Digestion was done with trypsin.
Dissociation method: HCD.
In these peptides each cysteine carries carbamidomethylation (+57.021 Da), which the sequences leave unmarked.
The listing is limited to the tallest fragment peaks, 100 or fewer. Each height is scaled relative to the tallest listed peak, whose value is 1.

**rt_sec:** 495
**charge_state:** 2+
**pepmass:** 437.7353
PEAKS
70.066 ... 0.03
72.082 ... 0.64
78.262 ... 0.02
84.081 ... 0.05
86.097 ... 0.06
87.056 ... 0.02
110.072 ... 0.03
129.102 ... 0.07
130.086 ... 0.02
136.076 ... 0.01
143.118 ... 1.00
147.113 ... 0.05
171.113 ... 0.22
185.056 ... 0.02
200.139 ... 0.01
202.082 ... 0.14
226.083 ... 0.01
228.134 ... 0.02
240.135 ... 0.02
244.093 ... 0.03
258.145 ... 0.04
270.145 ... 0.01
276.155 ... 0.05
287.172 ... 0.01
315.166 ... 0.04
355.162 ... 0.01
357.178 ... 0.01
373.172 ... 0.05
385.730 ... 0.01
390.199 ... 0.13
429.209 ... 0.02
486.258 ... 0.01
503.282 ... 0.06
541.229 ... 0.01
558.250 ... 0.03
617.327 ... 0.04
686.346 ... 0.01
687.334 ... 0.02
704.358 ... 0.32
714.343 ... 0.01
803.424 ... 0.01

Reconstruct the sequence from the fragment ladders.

Precursor (2+) at m/z 437.7353: neutral mass 873.456 Da.

y series, C-terminal residue first, counted from water plus a proton (19.018):
y1 147.113: +128.095 = K
y2 276.155: +129.042 = E
y3 390.199: +114.044 = N
y4 503.282: +113.083 = L/I
y5 617.327: +114.045 = N
y6 704.358: +87.031 = S
y7 803.424: +99.066 = V
Gap between the last y ion and the whole peptide (MH+): 71.04 = A

For the b series, read from the N-terminus and start from a proton (1.007):
b2 171.113: +170.106 = a gap that fits A + V, or G + L/I (order open)
b3 258.145: +87.032 = S

So the match is AVSNINEK, and its mass works out to 873.456 Da. Note that the steps do not separate L from I.

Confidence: high
Peak assignments:
a2	143.118
imm. V	72.082
y6	704.358
b2	171.113
SN internal	202.082
y3	390.199
y1-18	129.102
imm. L/I	86.097
y4	503.282
y3-17	373.172
imm. K-17	84.081
y2	276.155
y1	147.113
b3	258.145
SNI internal	315.166
y5	617.327
NE internal	244.093
NI internal	228.134
y6-17	687.334
SNIN internal	429.209
imm. N	87.056
y1-17	130.086
b3-18	240.135
b4-17	355.162
INE internal	357.178
NI-28 internal	200.139
y7	803.424
NE-18 internal	226.083
y4-17	486.258
y6-18	686.346